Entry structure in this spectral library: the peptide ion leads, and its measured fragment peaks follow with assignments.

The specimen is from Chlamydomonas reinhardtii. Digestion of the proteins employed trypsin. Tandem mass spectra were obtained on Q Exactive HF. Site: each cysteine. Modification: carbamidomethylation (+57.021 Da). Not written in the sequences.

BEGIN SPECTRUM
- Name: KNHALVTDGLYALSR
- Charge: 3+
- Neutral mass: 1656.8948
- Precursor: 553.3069
[102.0553,2]
[110.0716,4] (imm(H))
[120.0811,6]
[129.1024,16]
[130.0862,4]
[136.0757,10] (imm(Y))
[147.1130,8]
[158.0928,2] (y1-NH3+)
[166.0611,14]
[171.1120,2]
[173.1283,3]
[175.1193,9] (y1+)
[180.1022,7]
[187.1439,4]
[193.0968,6]
[197.1279,7]
[201.1237,6]
[201.1351,2]
[207.1129,3]
[210.7434,7]
[211.1199,2]
[218.0594,4]
[228.1372,4]
[235.1077,3]
[237.1342,6]
[242.1485,2]
[246.1812,4]
[249.1238,4]
[253.0932,6]
[257.1958,2]
[261.1267,4]
[262.1529,3] (y2+)
[265.1295,6]
[272.1612,3] (int(ALS))
[277.1180,2]
[286.1445,2]
[292.1803,2]
[294.1821,3]
[296.1971,7]
[310.1744,2]
[313.2594,2]
[318.1435,8]
[318.2021,5]
[332.7013,3]
[336.1559,3]
[340.1859,3]
[347.2303,4]
[352.1601,4]
[360.1975,3]
[375.2339,9] (y3+)
[422.2741,6]
[430.2415,4]
[433.1487,4]
[446.2722,30] (y4+)
[451.2370,6] (b4+)
[474.2655,7]
[489.2465,6] (y9-H2O++)
[496.7737,5]
[502.2784,7]
[504.2585,21]
[517.3302,6]
[522.2494,7]
[523.7461,8]
[536.9688,6]
[537.7399,10]
[543.3476,28]
[551.3341,9]
[574.3306,10]
[602.3068,6]
[605.3019,13]
[609.3336,73] (y5+)
[633.2991,100]
[643.4089,4]
[645.3687,42]
[650.3906,9]
[669.3119,12]
[671.4156,13]
[674.3775,16]
[676.3434,3]
[679.2905,3]
[718.4027,20]
[733.4339,15]
[738.8668,17]
[746.4044,53]
[764.4249,13]
[779.4402,48] (y7+)
[792.4326,47]
[797.4307,12]
[828.4677,12]
[838.5402,43]
[845.5039,51]
[860.4253,37]
[878.5120,9]
[889.4814,43]
[894.4661,60] (y8+)
[905.4820,17]
[936.4840,14] (b9+)
[961.4005,50]
[995.5312,23]
[1058.5005,16]
END SPECTRUM
Chance of being right: 0.99